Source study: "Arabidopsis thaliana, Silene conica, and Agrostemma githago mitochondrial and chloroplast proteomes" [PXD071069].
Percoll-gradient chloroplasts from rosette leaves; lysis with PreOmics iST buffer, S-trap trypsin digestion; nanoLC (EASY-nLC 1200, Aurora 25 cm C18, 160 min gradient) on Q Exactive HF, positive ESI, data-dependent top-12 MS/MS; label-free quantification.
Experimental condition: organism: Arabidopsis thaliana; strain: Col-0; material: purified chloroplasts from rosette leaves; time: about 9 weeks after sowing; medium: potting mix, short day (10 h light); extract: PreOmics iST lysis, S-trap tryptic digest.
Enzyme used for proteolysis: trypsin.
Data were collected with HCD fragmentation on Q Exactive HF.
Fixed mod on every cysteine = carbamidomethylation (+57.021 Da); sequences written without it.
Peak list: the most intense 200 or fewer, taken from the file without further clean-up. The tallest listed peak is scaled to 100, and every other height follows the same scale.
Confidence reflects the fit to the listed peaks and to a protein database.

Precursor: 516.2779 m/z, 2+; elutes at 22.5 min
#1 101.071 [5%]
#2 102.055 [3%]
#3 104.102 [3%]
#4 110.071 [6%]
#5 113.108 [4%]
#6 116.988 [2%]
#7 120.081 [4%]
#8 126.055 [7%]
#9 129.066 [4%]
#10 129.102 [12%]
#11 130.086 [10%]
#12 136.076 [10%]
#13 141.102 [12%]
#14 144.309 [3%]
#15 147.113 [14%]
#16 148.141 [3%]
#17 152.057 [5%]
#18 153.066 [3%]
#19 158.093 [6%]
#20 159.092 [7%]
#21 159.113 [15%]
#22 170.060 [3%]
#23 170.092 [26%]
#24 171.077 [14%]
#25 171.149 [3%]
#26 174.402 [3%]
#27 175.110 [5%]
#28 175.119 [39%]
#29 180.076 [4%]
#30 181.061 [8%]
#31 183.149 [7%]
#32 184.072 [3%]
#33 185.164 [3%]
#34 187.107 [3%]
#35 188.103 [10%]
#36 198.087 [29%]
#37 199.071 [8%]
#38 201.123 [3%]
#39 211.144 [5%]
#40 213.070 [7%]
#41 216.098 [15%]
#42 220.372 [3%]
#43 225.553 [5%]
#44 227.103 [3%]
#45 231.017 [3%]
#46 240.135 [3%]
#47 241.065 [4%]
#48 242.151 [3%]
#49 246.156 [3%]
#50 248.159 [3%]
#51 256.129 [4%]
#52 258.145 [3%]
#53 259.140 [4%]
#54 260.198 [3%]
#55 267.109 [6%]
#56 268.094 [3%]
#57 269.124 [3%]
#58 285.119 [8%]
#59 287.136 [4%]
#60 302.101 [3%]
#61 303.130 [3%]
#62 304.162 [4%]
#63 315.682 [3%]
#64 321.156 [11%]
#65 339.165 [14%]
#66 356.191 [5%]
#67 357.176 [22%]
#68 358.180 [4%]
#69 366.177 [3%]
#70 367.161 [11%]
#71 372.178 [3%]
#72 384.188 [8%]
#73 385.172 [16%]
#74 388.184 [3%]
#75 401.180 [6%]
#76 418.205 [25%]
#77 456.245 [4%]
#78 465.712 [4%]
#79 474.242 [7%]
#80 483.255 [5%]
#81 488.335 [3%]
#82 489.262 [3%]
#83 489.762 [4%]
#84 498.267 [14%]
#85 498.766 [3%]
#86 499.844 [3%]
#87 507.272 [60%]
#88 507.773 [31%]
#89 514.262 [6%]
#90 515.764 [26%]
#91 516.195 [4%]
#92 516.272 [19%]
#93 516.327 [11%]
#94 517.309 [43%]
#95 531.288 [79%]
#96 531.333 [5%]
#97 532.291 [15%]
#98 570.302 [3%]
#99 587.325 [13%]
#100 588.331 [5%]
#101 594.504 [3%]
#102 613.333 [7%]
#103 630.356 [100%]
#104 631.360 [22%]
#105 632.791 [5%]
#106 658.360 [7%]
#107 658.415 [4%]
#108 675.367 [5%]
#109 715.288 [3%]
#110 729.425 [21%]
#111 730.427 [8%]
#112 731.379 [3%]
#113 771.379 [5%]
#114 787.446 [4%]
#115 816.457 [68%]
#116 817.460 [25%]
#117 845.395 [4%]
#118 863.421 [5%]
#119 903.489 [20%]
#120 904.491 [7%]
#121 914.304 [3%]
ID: QSSVVLNER [99%]
Modified residues: none
Chemical formula: C42H74N14O16
Calculated mass: 1030.5407 Da
Bond coverage: 8 of 8
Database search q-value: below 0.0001
Measured neutral mass: 1030.541 Da
Labelled peaks: a1 at 101.071, immonium E at 102.055, y1-17 at 158.093, internal SV-28 at 159.113, y1 at 175.119, internal SV at 187.107, a2 at 188.103, b2-18 at 198.087, b2-17 at 199.071, b2 at 216.098, b3-18 at 285.119, y2-17 at 287.136, b3 at 303.130, y2 at 304.162, y5^2 at 315.682, internal LNE-18 at 339.165, internal LNE at 357.176, internal LNE+i at 358.180, b4-18 at 384.188, b4-17 at 385.172, y3-17 at 401.180, y3 at 418.205, internal VLNE at 456.245, b5-18 at 483.255, p-18^2 at 507.272, p-18^2+i at 507.773, y4-17 at 514.262, y4 at 531.288, y4+i at 532.291, y5-17 at 613.333, y5 at 630.356, y5+i at 631.360, y6 at 729.425, y6+i at 730.427, y7 at 816.457, y7+i at 817.460, y8 at 903.489, y8+i at 904.491